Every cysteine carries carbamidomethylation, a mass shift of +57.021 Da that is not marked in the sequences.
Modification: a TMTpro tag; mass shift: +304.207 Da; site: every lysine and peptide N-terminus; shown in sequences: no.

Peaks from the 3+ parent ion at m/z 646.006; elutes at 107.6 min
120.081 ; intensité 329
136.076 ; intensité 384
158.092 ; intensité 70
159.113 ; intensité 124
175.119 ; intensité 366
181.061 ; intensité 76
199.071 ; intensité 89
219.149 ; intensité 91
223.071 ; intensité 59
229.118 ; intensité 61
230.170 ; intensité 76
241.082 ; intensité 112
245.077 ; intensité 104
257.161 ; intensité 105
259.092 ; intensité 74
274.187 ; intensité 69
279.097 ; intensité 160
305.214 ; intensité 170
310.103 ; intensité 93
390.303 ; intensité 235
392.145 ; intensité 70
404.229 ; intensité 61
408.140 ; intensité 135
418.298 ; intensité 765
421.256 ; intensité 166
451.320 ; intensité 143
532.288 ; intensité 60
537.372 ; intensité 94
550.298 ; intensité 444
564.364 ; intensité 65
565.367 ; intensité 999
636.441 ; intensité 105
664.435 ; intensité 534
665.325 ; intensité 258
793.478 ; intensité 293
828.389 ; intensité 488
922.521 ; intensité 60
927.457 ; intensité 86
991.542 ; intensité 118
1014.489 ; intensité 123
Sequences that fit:
  IFVEESVYDEFVR: 0.99
Chemical formula: C84[13C]7H135N17[15N]2O27
Bond coverage: 12 of 12
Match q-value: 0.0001
Organism: Rattus norvegicus
Measured neutral mass: 1934.996 Da
Marked peaks: 565.367 b2 | 418.298 b1 | 664.435 b3 | 828.389 y6 | 550.298 y4 | 136.076 immonium Y | 175.119 y1 | 120.081 immonium F | 793.478 b4 | 665.325 y5 | 390.303 a1 | 305.214 whole tag | 421.256 y3 | 279.097 int YD | 408.140 int YDE | 1014.489 y8 | 991.542 b6-H2O | 241.082 int EE-H2O | 257.161 y2-NH3 | 636.441 a3 | 245.077 int DE | 537.372 a2 | 927.457 y7 | 259.092 int EE | 392.145 int DEF | 158.092 y1-NH3 | 274.187 y2 | 229.118 int VE | 404.229 y3-NH3 | 532.288 y4-H2O | 922.521 b5

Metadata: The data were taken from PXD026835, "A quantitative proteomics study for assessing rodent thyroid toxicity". The biological source of the sample is Rattus norvegicus. Conditions of this sample: strain: Wistar (RjHan:WI), male; material: liver; fraction: 2. Digest: trypsin. Which instrument and fragmentation? Q Exactive HF and HCD.